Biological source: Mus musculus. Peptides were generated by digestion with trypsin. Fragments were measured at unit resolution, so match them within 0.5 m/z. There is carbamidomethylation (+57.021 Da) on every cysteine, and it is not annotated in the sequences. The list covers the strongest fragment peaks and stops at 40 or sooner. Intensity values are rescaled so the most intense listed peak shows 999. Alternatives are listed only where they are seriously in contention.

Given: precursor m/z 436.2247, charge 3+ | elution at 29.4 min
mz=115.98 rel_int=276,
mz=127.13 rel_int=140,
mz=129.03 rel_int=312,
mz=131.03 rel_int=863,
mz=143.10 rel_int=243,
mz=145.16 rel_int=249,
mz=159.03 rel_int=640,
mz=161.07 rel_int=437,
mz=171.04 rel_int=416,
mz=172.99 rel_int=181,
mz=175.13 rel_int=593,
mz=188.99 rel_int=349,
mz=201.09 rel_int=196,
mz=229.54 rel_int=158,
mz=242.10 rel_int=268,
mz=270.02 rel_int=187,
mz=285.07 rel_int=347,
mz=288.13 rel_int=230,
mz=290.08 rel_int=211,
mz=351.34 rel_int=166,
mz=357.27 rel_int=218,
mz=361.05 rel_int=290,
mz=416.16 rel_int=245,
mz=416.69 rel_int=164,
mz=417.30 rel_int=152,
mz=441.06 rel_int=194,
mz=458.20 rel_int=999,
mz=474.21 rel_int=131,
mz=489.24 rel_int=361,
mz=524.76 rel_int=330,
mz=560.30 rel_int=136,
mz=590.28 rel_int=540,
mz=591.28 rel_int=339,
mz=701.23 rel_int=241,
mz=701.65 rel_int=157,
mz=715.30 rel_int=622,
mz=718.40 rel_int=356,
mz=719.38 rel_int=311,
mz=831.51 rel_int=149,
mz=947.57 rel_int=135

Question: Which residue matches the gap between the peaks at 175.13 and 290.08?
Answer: The gap amounts to 114.95; the matching residue is aspartate (D) at residue mass 115.03.

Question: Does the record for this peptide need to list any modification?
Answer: No, none to report.

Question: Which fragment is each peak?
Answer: 175.13 y_1 +R; 290.08 y_2 +D; 489.24 y_4 +KA; 590.28 y_5 +T; 718.40 y_6 +Q; 831.51 y_7 +L; 416.16 y_7 2+; 524.76 y_9 2+ +TD; 188.99 b_2 +TS; 171.04 b_2-H2O; 242.10 b_3-H2O; 458.20 b_5-H2O; 161.07 a_2; 361.05 y_3 or b_4; 474.21 y_8 2+ or b_9 2+

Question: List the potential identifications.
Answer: TSATDLQTKADR (99%)

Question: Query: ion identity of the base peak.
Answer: The m/z 458.20 peak is b_5-H2O, meaning the first 5 residues (TSATD), charge 1+ after loss of water.

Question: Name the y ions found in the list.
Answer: y1, y2, y4, y5, y6, y7 and y9.